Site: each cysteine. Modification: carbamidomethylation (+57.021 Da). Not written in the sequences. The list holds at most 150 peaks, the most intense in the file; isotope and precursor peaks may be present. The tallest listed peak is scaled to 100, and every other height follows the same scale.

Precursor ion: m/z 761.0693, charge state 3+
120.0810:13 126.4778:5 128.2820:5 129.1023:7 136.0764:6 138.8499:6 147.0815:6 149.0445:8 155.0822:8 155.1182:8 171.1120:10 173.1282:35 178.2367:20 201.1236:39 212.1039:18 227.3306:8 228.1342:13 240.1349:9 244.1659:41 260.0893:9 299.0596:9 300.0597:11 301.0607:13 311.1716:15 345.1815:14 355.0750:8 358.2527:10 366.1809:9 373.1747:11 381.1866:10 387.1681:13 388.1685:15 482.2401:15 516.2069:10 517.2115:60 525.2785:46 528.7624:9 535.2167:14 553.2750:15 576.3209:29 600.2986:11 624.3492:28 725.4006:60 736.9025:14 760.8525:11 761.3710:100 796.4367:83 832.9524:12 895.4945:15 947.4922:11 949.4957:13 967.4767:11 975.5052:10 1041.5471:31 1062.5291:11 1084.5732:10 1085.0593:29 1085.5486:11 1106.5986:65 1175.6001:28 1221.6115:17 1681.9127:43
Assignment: LSGDLNPLHIDPNVATVSGHPK 0.99
PTMs: none; Elemental formula: C100H161N29O32; Monoisotopic mass: 2280.1862 Da; Precursor error: -0.1 ppm; Intensity explained: 52%; Cleavages seen: 13 of 21; Stretches of unproven order: G3-D4, L5-N6, P7-H9, P12-N13, S18-H20, P21-K22
Annotation:
| m/z | ion |
|---|---|
| 129.1023 | y1-H2O |
| 171.1120 | int. VA |
| 173.1282 | a2 |
| 201.1236 | b2 |
| 212.1039 | int. NP |
| 228.1342 | int. LN |
| 240.1349 | b3-H2O |
| 244.1659 | y2 |
| 260.0893 | int. SGD |
| 311.1716 | int. PNV |
| 373.1747 | b4 |
| 381.1866 | int. VSGH |
| 525.2785 | y5 |
| 600.2986 | b6 |
| 624.3492 | y6 |
| 725.4006 | y7 |
| 796.4367 | y8 |
| 832.9524 | y16-NH3++ |
| 895.4945 | y9 |
| 947.4922 | b9 |
| 1084.5732 | y21++ |
| 1106.5986 | y11 |
| 1175.6001 | b11 |
| 1221.6115 | y12 |
| 1681.9127 | y16 |

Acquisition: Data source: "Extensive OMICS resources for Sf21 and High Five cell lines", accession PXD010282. Species in the dataset: Spodoptera frugiperda and Trichoplusia ni. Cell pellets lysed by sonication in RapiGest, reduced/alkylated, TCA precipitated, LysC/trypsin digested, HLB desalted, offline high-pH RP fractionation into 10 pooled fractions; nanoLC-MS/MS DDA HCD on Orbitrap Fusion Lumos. Sample conditions: strain: High Five; material: cells; extract: tryptic peptides, high pH reversed-phase prefractionated; method: MaxQuant Andromeda peak list, HCD FTMS. enzyme=trypsin. Fragments with a clear isotope pattern were recalculated as singly charged ions.